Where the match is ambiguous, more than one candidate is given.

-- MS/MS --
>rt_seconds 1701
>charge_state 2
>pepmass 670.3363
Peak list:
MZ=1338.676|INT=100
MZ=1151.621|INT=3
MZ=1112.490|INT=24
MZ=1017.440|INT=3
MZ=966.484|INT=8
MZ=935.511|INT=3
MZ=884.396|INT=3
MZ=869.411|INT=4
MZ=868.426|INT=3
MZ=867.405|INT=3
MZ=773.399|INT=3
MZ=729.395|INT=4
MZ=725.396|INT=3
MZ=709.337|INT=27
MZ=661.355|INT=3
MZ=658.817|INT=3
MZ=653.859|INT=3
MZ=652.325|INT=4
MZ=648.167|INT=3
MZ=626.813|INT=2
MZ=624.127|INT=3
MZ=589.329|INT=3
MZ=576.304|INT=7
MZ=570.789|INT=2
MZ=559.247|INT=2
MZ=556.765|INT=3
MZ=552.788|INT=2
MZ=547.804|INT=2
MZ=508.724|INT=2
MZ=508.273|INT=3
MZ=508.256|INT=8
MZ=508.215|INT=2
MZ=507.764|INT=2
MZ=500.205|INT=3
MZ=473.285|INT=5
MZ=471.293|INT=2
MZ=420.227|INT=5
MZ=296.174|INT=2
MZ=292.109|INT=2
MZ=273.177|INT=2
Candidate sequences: unidentified
Neutral mass: 1338.658 Da

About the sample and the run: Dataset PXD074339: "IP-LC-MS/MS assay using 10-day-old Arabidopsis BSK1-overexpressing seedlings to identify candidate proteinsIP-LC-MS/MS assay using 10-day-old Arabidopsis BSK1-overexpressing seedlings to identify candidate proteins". The sample comes from Arabidopsis thaliana. Conditions of this sample: material: seedlings; time: 10 days; extract: anti-GFP immunoprecipitation. The digestion used trypsin. Data were collected with CID fragmentation on timsTOF Pro.